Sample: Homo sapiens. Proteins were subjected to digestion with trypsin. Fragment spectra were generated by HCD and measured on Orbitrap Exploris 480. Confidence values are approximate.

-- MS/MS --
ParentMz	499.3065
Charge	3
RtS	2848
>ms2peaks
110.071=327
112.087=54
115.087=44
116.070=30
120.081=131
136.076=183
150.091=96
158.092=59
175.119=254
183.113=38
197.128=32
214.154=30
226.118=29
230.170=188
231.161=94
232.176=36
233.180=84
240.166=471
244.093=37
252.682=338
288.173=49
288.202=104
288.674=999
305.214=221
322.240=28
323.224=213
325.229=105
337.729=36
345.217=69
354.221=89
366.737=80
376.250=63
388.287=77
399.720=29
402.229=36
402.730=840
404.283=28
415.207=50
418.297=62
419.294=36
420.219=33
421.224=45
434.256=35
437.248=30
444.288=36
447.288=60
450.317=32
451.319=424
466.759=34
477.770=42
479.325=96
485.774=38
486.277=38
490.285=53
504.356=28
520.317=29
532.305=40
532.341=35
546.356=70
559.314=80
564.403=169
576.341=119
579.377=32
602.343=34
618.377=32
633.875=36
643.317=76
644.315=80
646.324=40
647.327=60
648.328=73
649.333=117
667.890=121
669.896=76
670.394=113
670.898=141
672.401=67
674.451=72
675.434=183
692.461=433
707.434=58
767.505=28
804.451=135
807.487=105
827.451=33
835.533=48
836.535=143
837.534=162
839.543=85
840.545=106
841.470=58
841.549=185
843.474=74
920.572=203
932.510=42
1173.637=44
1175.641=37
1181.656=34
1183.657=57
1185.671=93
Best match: [TMTpro]-RN[Deamidated]IN[Deamidated]QIK[TMTpro]
Reliability: almost certain, 99%
Modifications: a TMTpro tag on the N-terminus, deamidation on N2, deamidation on N4 and a TMTpro tag on K7
Chemical formula: C53[13C]14H116N14[15N]4O19
Precursor mass error: -2.6 ppm
Bond coverage: 6 of 6
Protein's organism: Homo sapiens
Measured neutral mass: 1494.898 Da
Labelled peaks: imm(R-NH3) = 112.09, b1++ = 231.16, b2++ = 288.67, tag ion = 305.21, b3++ = 345.22, b4++ = 402.73, y1 = 451.32, b5++ = 466.76, b2-NH3 = 559.31, y2 = 564.40, b2 = 576.34, b3-NH3 = 672.40, y3-H2O = 674.45, y3-NH3 = 675.43, y3 = 692.46, b4 = 804.45, y4 = 807.49, y5 = 920.57, b5 = 932.51